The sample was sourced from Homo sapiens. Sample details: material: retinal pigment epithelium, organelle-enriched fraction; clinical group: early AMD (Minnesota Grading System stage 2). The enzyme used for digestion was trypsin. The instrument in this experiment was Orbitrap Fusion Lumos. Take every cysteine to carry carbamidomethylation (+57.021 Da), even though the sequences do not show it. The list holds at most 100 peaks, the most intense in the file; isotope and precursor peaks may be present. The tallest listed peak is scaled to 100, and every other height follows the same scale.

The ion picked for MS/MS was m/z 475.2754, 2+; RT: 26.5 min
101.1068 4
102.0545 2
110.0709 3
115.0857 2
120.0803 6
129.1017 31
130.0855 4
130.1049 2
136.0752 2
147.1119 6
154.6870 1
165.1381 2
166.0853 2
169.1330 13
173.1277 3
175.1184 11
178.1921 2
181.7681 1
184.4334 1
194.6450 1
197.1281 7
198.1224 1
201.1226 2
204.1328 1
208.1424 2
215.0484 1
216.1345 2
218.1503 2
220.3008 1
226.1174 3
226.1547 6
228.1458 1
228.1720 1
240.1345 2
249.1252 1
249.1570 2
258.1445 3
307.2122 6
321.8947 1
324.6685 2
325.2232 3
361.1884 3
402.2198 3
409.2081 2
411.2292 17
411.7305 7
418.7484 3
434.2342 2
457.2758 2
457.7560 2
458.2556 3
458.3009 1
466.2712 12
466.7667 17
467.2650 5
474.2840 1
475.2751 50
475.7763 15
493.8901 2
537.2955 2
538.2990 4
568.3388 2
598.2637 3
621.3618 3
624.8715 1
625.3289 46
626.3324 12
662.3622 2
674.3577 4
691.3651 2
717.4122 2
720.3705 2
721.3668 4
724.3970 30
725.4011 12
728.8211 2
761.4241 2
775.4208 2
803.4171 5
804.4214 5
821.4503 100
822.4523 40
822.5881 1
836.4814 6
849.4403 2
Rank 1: KPVSSYLR
Assignment confidence: 0.99
Not ruled out: n/a
PTMs: none | Share of listed intensity explained: 72% | Bond coverage: 5 of 7 | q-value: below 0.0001 | Order taken from the database: S5-L7
Annotated peaks: 175.12 is y1+; 538.30 is y4+; 625.33 is y5+; 724.40 is y6+; 821.45 is y7+; 411.23 is y7++; 226.15 is b2+; 325.22 is b3+; 402.22 is y7-H2O++; 208.14 is b2-H2O+; 307.21 is b3-H2O+; 101.11 is a1+; 466.27 is precursor-H2O++; 466.77 is precursor-NH3++; 475.28 is precursor++; 169.13 is int. PV-CO; 197.13 is int. PV; 136.08 is Imm-Y; 411.73 is y7++ iso1; 467.27 is precursor-NH3++ iso1; 475.78 is precursor++ iso1; 626.33 is y5+ iso1; 725.40 is y6+ iso1; 822.45 is y7+ iso1